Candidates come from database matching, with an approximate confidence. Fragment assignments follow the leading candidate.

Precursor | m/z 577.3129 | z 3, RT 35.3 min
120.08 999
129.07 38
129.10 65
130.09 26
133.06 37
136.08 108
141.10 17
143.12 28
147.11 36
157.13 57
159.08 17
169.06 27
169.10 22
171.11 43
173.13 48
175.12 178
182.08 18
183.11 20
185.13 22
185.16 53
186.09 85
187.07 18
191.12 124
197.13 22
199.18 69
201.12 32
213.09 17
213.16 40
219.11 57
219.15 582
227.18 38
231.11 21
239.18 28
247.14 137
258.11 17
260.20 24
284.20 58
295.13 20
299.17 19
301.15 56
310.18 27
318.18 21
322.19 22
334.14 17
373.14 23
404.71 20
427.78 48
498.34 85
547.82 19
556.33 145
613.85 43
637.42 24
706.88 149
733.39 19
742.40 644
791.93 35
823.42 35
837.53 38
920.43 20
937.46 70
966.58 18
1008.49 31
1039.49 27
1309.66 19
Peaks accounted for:
175.12 → y1 +R
498.34 → y4 +PLI
427.78 → y7 2+ +SIR
556.33 → y9 2+ +QE
613.85 → y10 2+ +D
706.88 → y12 2+ +GE
742.40 → y13 2+ +A
791.93 → y14 2+ +V
247.14 → b2 +FV
318.18 → b3 +A
637.42 → y5-NH3
837.53 → y7-NH3
966.58 → y8-NH3
547.82 → y9-NH3 2+
733.39 → y13-H2O 2+
219.15 → a2
129.07 → AG internal
143.12 → VA-CO internal
159.08 → GE-CO internal
169.06 → GE-H2O internal
171.11 → VA internal
173.13 → SI-CO internal
183.11 → SI-H2O internal
187.07 → GE internal
199.18 → LI-CO internal
201.12 → SI internal
227.18 → LI internal
258.11 → QE internal
373.14 → EDQ internal
120.08 → immonium F
ID: FVAGEDQESIRPLIR - near certain
PTMs: none
Calculated monoisotopic mass: 1728.9159 Da
Mass error: +0.6 ppm
Explained intensity: 73%
Backbone bonds with an ion: 8 of 14
Termini: one end was not made by the enzyme
Stretches of unproven order: G4-E5, Q7-E8, S9-R11, P12-I14

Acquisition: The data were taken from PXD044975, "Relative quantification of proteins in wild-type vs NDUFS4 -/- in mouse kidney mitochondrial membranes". The biological source of the sample is Mus musculus. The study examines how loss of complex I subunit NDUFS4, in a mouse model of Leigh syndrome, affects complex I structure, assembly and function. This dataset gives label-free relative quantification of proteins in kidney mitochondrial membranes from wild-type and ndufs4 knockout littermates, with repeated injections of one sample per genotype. Sample details: material: kidney mitochondrial membranes; genotype: Ndufs4 knockout (-/-); health: Leigh syndrome model; time: age 4-5 weeks. Digestion: trypsin. The instrument was Q Exactive HF, and the fragmentation method was HCD.